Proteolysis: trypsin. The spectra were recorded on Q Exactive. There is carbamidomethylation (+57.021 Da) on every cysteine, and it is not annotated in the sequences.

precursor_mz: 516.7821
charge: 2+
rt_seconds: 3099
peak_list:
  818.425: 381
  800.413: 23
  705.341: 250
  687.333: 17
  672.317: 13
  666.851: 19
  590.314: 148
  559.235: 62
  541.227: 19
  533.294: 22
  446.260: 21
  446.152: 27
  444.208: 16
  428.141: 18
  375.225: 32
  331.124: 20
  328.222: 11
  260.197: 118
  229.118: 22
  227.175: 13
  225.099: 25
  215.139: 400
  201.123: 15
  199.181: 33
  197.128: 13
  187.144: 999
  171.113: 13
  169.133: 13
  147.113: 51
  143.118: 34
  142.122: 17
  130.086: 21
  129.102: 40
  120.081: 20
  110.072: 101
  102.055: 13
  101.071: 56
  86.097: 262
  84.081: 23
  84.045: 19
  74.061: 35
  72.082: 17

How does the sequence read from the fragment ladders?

A neutral mass of 1031.550 Da follows from the precursor at m/z 516.7821 with charge 2+.

y ladder as read from the C-terminus, with water plus a proton (19.018) as the base:
y1 147.113: +128.095 = K
y2 260.197: +113.084 = L/I
y3 375.225: +115.028 = D
y4 446.260: +71.035 = A
y5 533.294: +87.034 = S
y6 590.314: +57.020 = G
y7 705.341: +115.027 = D
y8 818.425: +113.084 = L/I
How far from the last y ion to MH+? 214.13 = a gap that fits L/I + T (order open)

b ladder, read from the N-terminal end, beginning with a proton (1.007):
b2 215.139: +214.132 = a gap that fits L/I + T (order open)
b3 328.222: +113.083 = L/I

The steps fix <gap 214.132>LDGSADLK, where a mass stands for residues that they leave open. Each L may be isoleucine.

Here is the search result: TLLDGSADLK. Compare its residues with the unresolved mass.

214.132 Da is TL, whose residues add up to 214.132.
Peptide mass: 1031.550 Da (calculated).

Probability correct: 99%
Fragment matches:
y1+ 147.113
y2+ 260.197
y3+ 375.225
y4+ 446.260
y5+ 533.294
y6+ 590.314
y7+ 705.341
y8+ 818.425
b2+ 215.139
b3+ 328.222
y1-H2O+ 129.102
y1-NH3+ 130.086
y7-H2O+ 687.333
y8-H2O+ 800.413
b2-H2O+ 197.128
a1+ 74.061
a2+ 187.144
internal-LL-CO 199.181
internal-LD-CO 201.123
internal-LL 227.175
internal-LD 229.118
internal-DGSA 331.124
imm K-NH3 84.081
imm L/I 86.097